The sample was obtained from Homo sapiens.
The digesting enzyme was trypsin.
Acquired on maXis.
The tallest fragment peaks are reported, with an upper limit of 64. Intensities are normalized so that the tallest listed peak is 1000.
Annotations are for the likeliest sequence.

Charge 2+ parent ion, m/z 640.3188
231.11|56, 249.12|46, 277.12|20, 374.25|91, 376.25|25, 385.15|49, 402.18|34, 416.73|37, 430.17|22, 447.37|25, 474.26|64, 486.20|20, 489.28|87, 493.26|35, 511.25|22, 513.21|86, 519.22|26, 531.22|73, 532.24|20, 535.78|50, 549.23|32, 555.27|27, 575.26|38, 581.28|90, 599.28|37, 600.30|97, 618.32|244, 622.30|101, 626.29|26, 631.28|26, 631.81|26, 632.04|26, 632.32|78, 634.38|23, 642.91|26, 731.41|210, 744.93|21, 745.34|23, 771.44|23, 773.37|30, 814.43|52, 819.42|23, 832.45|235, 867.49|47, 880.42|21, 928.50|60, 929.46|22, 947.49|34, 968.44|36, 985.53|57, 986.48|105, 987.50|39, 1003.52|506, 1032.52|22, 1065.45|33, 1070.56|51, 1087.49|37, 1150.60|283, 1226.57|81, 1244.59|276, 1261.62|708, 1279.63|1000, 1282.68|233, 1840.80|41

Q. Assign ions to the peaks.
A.
y3: 374.25
y4: 489.28
y5: 618.32
y6: 731.41
y7: 832.45
y7++: 416.73
y9: 1003.52
y10: 1150.60
b2: 277.12
b5: 549.23
y7-H2O: 814.43
y8-H2O: 928.50
y8-NH3: 929.46
y9-NH3: 986.48
y9-H2O++: 493.26
b4-H2O: 430.17
b5-H2O: 531.22
b10-H2O: 1087.49
a2: 249.12
p-NH3++: 631.81
p: 1279.63

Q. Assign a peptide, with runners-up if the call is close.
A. EFGNTLEDKAR
ID confidence: very high
Alternatives: nothing close

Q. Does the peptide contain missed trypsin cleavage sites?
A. Count: 1. Location: after K9.

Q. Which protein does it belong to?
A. Apolipoprotein C-I (APOC1, P02654), residues 39 to 49.